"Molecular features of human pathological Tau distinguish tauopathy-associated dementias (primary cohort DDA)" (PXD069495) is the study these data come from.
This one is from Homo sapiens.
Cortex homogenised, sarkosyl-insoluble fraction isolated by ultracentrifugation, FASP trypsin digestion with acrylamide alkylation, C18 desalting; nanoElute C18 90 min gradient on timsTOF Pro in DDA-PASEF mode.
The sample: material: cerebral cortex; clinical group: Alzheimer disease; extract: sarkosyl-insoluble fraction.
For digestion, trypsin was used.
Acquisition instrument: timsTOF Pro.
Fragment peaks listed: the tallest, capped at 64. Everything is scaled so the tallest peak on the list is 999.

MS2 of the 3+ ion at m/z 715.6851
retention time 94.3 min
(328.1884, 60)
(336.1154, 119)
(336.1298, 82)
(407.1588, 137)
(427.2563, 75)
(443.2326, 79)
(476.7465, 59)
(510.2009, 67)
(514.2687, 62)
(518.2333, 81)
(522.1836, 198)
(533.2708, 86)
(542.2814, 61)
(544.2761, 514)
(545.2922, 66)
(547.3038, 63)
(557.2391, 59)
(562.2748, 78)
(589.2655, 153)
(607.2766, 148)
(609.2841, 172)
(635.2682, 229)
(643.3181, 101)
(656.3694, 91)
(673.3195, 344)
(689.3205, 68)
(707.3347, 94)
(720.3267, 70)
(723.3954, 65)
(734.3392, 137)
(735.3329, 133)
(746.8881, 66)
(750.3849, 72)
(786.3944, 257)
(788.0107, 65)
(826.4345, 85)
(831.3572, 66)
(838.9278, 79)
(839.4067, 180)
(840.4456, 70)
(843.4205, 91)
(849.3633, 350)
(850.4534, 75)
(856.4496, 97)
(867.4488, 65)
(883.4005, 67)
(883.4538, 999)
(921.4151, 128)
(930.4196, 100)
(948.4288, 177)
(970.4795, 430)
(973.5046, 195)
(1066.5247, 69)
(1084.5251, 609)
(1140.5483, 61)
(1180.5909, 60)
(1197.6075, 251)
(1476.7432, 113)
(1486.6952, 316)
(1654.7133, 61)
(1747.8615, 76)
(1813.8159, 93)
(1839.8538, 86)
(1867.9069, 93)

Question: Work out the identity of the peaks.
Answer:
544.2761 y5
673.3195 y6
786.3944 y7
883.4538 y8
970.4795 y9
1084.5251 y10
1197.6075 y11
336.1154 b3
407.1588 b4
522.1836 b5
635.2682 b6
734.3392 b7
849.3633 b8
948.4288 b9
476.7465 y9-H2O++
1066.5247 y10-H2O
1180.5909 y11-NH3
746.8881 y14-H2O++
831.3572 b8-H2O
930.4196 b9-H2O
607.2766 a6
328.1884 int. DIV
427.2563 int. IVDV
609.2841 int. PLEGPD

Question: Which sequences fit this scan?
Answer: DGYADIVDVLNSPLEGPDQK
Confidence: high

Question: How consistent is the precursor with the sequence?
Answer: Computed m/z 715.6831, giving +2.9 ppm error.

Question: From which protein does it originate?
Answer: Acyl-coenzyme A thioesterase 1 (ACOT1, Q86TX2), residues 287 to 306 (other genes whose proteins hold it: 1).

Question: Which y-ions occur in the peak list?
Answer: y5, y6, y7, y8, y9, y10 and y11.